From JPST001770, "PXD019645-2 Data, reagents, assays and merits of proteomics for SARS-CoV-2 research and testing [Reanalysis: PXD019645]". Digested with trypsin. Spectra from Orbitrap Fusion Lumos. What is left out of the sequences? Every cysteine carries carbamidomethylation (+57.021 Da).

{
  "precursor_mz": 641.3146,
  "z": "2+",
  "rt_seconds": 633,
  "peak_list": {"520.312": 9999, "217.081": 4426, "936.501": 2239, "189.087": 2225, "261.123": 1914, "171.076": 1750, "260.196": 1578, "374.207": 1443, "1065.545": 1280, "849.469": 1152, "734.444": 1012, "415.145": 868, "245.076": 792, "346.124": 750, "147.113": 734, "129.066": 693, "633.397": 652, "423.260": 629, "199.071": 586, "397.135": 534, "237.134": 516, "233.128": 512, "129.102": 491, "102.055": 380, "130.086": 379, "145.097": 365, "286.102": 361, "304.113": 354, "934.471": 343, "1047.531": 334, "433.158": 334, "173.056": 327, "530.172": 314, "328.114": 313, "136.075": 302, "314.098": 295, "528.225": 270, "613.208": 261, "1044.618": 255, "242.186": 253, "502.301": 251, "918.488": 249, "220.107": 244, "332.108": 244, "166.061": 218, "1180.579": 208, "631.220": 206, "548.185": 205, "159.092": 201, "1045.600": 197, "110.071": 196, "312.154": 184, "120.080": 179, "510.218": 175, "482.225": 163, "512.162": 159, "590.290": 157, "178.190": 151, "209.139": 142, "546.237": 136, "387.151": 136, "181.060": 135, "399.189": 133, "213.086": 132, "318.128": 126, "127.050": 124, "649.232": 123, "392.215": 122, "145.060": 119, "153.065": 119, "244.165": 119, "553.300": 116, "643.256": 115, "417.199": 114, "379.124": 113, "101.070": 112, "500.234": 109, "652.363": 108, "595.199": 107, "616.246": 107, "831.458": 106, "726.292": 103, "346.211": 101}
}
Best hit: TDESDTIPYLK, probability 99%
Formula: C56H88N12O22
Error: +0.8 ppm
Cleavages seen: 10 of 10
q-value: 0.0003
Residues whose order the peaks leave open: none
Peak annotations: 102.06 [E immonium]; 129.10 [y1-H2O]; 130.09 [y1-NH3]; 136.08 [Y immonium]; 147.11 [y1]; 189.09 [a2]; 199.07 [b2-H2O]; 217.08 [b2]; 233.13 [int(PY-CO)]; 242.19 [y2-H2O]; 245.08 [int(DE)]; 260.20 [y2]; 261.12 [int(PY)]; 286.10 [int(SDT-H2O)]; 304.11 [int(SDT)]; 314.10 [int(DES-H2O)]; 318.13 [a3]; 328.11 [b3-H2O]; 332.11 [int(DES)]; 346.12 [b3]; 374.21 [int(IPY)]; 415.15 [b4-H2O]; 417.20 [int(SDTI)]; 423.26 [y3]; 433.16 [b4]; 502.30 [y4-H2O]; 520.31 [y4]; 530.17 [b5-H2O]; 548.19 [b5]; 631.22 [b6-H2O]; 633.40 [y5]; 649.23 [b6]; 734.44 [y6]; 831.46 [y7-H2O]; 849.47 [y7]; 918.49 [y8-H2O]; 936.50 [y8]; 1047.53 [y9-H2O]; 1065.55 [y9]; 1180.58 [y10]